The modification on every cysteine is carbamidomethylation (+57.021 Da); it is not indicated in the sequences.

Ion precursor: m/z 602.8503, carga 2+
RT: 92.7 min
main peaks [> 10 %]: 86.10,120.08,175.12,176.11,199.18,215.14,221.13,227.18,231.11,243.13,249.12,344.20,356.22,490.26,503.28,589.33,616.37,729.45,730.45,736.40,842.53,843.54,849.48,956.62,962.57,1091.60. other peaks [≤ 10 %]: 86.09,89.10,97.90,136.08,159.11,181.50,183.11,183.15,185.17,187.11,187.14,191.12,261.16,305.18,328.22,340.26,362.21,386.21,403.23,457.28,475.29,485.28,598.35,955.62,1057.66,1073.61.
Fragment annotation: imm. L/I (86.10); imm. F (120.08); int. VS-CO (159.11); y1 (175.12); int. VS (187.11); int. II-CO (199.18); a2 (215.14); int. II (227.18); b2 (243.13); int. IF (261.16); a3 (328.22); b3 (356.22); y3 (403.23); y4 (490.26); y5 (589.33); b5-H2O (598.35); b5 (616.37); y6 (736.40); y7 (849.48); y8 (962.57); y9-H2O (1073.61); y9 (1091.60)
Candidates, best first:
* IEIIFVSLDR: 99%
Calculated mass: 1203.6863 Da
Precursor error: -0.2 ppm
Backbone bonds with an ion: 8 of 9
Protein match: PDI family protein (TGME49_232410, A0A125YMM3)
Precursor neutral mass: 1203.686 Da
Order not shown by the fragments: L8-D9
Apparently also in the isolation window: FTLLLLPTGTK [z=2] - b2 (249.12); y3 (305.18); b3 (362.21); b4 (475.29); y5 (503.28); y7 (729.45); y8 (842.53); y9 (955.62)

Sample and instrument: This one is from Toxoplasma gondii ME49. Experimental condition: strain: ME49; extract: in-gel tryptic digest. The digestion used trypsin. The mass spectrometer used for acquisition was Orbitrap Eclipse.